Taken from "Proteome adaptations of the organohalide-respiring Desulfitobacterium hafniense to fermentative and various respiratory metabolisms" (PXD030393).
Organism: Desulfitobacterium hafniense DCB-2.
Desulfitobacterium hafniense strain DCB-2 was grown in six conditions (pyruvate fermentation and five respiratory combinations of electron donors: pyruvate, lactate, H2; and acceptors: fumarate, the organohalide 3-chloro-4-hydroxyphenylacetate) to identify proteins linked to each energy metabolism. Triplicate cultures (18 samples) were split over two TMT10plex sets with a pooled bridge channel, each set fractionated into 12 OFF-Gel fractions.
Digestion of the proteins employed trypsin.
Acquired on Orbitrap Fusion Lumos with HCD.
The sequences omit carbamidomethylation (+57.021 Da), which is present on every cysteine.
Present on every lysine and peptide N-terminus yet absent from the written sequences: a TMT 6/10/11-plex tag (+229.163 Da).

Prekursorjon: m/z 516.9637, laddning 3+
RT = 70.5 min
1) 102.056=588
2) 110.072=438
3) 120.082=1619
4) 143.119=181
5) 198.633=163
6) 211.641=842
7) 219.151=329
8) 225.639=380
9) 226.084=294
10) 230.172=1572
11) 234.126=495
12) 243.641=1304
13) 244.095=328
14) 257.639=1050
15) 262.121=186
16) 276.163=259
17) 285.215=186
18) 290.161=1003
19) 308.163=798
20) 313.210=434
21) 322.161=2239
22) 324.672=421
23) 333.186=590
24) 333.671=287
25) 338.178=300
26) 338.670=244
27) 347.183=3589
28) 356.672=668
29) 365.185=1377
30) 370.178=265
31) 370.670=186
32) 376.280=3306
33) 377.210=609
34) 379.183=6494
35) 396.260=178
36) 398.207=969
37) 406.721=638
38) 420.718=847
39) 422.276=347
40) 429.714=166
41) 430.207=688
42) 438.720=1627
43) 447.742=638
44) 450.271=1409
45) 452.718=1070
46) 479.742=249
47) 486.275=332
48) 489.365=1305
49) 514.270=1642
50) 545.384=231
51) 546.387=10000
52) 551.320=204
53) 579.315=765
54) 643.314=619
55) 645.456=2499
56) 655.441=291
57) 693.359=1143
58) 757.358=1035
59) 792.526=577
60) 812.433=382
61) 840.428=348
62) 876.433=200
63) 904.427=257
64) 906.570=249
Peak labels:
* 376.28 = y1 +K
* 489.37 = y2 +L
* 546.39 = y3 +G
* 645.46 = y4 +V
* 792.53 = y5 +F
* 906.57 = y6 +N
* 377.21 = b1 +M[Oxidation]
* 514.27 = b2 +H
* 257.64 = b2++
* 643.31 = b3 +E
* 322.16 = b3++
* 757.36 = b4 +N
* 379.18 = b4++
* 904.43 = b5 +F
* 452.72 = b5++
* 450.27 = b2-CH4SO
* 579.32 = b3-CH4SO
* 693.36 = b4-CH4SO
* 370.18 = b4-H2O++
* 370.67 = b4-NH3++
* 840.43 = b5-CH4SO
* 486.28 = a2
* 876.43 = a5
* 226.08 = int EN-H2O
* 234.13 = int NF-CO
* 244.10 = int EN
* 262.12 = int NF
* 102.06 = Imm-E
* 110.07 = Imm-H
* 120.08 = Imm-F
* 230.17 = tag ion
Best hit: M[Oxidation]HENFVGLK, probability 99%
Mods: oxidation on M1 | Calculated mass: 1547.8536 Da | Error: +10.1 ppm | Matched intensity: 67% | Backbone bonds with an ion: 8 of 8 | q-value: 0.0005 | Protein match: Transcriptional regulator, TetR family (Dhaf_3295, B8G2G3) | Residues: 1-9 | Protein's organism: Desulfitobacterium hafniense | Measured neutral mass: 1547.869 Da | Residues whose order the peaks leave open: none